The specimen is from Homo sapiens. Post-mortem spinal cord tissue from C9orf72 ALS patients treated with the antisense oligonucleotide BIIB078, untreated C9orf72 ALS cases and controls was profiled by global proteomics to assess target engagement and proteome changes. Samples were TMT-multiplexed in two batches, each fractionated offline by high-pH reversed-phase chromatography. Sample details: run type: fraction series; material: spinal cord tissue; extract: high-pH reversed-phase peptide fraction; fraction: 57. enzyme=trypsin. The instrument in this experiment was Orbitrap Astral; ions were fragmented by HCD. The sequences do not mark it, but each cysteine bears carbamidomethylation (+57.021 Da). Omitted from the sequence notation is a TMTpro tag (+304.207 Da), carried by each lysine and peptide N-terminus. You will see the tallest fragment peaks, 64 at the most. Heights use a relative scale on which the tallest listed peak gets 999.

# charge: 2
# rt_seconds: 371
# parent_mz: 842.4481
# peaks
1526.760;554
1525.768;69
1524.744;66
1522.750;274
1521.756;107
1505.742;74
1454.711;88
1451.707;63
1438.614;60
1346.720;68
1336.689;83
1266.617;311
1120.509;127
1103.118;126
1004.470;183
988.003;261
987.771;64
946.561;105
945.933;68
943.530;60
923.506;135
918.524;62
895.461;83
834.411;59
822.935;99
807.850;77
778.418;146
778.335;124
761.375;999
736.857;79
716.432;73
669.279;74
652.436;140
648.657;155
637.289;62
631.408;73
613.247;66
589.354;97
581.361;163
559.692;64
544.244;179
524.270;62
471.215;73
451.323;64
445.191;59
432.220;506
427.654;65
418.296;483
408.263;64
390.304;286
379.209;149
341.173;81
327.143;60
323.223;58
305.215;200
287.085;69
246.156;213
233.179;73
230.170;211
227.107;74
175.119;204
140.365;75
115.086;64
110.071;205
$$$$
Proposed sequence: LYVQDSLEGEAR
How sure: almost certain
Mods: only the fixed ones
Chemical formula: C67[13C]7H119N17[15N]2O25
Monoisotopic mass: 1682.8800 Da
Explained intensity: 44%
Backbone bonds with an ion: 7 of 11
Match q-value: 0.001
Neutral mass: 1682.882 Da
Termini: one end was not made by the enzyme
Stretches of unproven order: Q4-D5, S6-E8, G9-E10
What each peak is: 761.38 y7, 432.22 y4, 418.30 b1, 1266.62 y11, 390.30 a1, 246.16 y2, 175.12 y1, 305.22 intact tag, 1004.47 y9, 544.24 y5-NH3, 581.36 b2, 652.44 a3, 923.51 b5, 445.19 internal-DSLE